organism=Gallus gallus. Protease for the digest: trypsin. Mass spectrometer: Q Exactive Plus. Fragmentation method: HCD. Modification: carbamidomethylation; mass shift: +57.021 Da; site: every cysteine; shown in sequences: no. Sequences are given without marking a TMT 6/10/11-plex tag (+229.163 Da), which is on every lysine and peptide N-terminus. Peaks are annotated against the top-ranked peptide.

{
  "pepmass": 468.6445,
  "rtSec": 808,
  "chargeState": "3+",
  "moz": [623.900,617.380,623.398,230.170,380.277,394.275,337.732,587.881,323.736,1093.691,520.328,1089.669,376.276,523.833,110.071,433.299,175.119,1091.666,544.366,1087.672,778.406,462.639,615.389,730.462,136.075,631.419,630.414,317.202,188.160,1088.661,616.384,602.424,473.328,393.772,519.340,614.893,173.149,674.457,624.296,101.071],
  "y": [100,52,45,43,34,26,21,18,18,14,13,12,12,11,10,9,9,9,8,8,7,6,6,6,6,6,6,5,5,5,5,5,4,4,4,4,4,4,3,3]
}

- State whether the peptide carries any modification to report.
  None to report.

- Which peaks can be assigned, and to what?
  y4+	617.38
whole tag	230.17
b3++	394.28
b2++	337.73
y3+	520.33
y1+	376.28
y2+	433.30
y6++	544.37
precursor-H2O+++	462.64
y5+	730.46
b1+	317.20
b2+	674.46

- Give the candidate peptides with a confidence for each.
    SKLPSGK, probability 98%

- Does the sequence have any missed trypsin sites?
  missed=1; after K2.

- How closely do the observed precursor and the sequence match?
  A theoretical m/z of 468.6445 puts the error at 0.0 ppm.

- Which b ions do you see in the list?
  b1, b2 and b3.